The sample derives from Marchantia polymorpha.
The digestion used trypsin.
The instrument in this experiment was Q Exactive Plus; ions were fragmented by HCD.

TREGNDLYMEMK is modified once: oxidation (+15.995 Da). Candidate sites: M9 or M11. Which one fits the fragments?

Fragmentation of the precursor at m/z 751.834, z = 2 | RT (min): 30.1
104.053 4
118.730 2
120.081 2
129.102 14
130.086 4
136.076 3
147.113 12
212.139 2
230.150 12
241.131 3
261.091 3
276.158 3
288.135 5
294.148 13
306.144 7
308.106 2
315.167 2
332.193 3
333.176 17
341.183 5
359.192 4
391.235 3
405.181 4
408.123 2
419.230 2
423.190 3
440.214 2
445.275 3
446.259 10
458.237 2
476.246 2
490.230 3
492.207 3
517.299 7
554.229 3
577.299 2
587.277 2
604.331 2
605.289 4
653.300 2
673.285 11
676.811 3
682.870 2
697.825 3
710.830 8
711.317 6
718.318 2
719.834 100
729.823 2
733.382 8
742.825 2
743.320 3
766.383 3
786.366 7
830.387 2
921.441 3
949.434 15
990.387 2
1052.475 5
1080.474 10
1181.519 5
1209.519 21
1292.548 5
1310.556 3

site: M11 | peptide: TREGNDLYMEM(ox)K. y2 at 294.148, b9 at 1080.474 and b10 at 1209.519 can be matched with the modification on M11, but not with it on M9.

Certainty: firm
Peak labels:
* 104.053 = imm(M)
* 129.102 = y1-H2O
* 130.086 = y1-NH3
* 136.076 = imm(Y)
* 147.113 = y1
* 230.150 = y2-CH4SO
* 241.131 = b2-NH3
* 294.148 = y2
* 359.192 = y3-CH4SO
* 405.181 = y3-H2O
* 408.123 = internal MEM(ox)
* 423.190 = y3
* 490.230 = y4-CH4SO
* 554.229 = y4
* 673.285 = b6
* 719.834 = precursor-CH4SO(2+)
* 742.825 = precursor-H2O(2+)
* 743.320 = precursor-NH3(2+)
* 766.383 = y6-CH4SO
* 786.366 = b7
* 921.441 = a8
* 949.434 = b8
* 1052.475 = a9
* 1080.474 = b9
* 1181.519 = a10
* 1209.519 = b10
* 1292.548 = b11-CH4SO